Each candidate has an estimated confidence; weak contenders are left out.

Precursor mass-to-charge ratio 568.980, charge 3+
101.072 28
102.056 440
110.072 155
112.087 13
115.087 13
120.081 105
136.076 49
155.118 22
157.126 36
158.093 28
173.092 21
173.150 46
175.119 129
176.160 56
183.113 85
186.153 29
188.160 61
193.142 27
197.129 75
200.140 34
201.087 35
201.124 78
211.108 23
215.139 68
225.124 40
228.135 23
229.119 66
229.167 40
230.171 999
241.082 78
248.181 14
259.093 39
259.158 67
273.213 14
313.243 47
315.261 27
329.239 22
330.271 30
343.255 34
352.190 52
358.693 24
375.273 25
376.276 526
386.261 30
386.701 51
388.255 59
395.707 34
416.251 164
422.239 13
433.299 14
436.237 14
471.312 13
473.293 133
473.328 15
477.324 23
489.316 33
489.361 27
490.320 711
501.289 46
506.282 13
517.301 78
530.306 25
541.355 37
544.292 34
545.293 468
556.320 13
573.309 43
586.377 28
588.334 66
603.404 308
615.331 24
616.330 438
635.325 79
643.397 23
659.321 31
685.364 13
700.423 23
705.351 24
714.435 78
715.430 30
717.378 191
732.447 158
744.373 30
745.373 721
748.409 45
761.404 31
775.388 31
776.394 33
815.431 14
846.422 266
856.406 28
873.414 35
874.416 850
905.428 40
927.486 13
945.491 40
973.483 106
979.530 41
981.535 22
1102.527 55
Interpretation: (+229.16)-WEAEEVELNK(+229.16) 99%
Intensity explained: 74% | Bonds covered: 9 of 9 | Species: Mus musculus | Order not fixed by the main ion series: none
Fragment matches: intact tag (230.171), b5 (874.416), b4 (745.373), y2 (490.320), y1 (376.276), b2 (545.293), immonium E (102.056), b3 (616.330), y3 (603.404), a5 (846.422), a4 (717.378), b1 (416.251), y4 (732.447), y2-NH3 (473.293), b6 (973.483), a2 (517.301), y4-H2O (714.435), int EE-H2O (241.082), int EV-CO (201.124), a3 (588.334), int EV (229.119), a1 (388.255), b7 (1102.527), a6 (945.491), int EE (259.093), int EA (201.087), int LN-CO (200.140), y3-NH3 (586.377), b5-H2O (856.406), int LN (228.135), int EV-H2O (211.108), int EA-CO (173.092)

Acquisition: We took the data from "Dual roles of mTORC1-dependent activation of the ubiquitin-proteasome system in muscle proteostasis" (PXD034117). This sample is of Mus musculus origin. Protein cleavage by trypsin. MS used: Q Exactive HF.